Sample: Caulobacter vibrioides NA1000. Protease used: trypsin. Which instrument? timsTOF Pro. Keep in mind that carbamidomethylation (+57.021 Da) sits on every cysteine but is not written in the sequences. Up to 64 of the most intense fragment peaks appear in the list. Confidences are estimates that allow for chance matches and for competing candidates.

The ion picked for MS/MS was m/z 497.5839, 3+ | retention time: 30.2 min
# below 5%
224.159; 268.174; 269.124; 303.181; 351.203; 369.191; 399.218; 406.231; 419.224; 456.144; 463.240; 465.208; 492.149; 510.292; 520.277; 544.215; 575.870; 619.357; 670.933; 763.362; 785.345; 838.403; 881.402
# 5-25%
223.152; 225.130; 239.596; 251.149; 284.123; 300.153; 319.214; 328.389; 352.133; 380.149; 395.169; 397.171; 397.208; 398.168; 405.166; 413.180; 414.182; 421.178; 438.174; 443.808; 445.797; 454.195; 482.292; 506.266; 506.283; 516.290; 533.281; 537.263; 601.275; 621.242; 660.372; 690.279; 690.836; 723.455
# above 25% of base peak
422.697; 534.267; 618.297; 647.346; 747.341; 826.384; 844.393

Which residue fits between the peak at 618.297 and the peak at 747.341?
The step is 129.044; glutamate (E) has residue mass 129.043 and matches it.

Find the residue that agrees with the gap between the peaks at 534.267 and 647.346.
Here the gap is 113.079, a match for leucine or isoleucine (L/I) with its residue mass of 113.084.

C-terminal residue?
That is arginine (R).

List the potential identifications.
HIPGEIPEWEQR (confidence 0.99)

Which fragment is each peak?
844.393 [y6]; 618.297 [y4]; 534.267 [b5]; 747.341 [y5]; 422.697 [y6^2]; 647.346 [b6]; 826.384 [y6-H2O]; 223.152 [a2]; 601.275 [y4-NH3]; 284.123 [int PGE]; 251.149 [b2]; 300.153 [int GEI]; 395.169 [int PEW-H2O]; 397.208 [int IPGE]; 414.182 [y6-NH3^2]; 413.180 [int PEW]; 303.181 [y2]; 619.357 [a6]

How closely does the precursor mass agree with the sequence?
With a calculated m/z of 497.5844, the error comes to -1.0 ppm.

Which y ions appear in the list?
y2, y4, y5 and y6.

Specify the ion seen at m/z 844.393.
At m/z 844.393 the ion is y6, which denotes the last 6 residues (PEWEQR), charge 1+.

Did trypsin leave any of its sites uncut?
Missed sites: 0.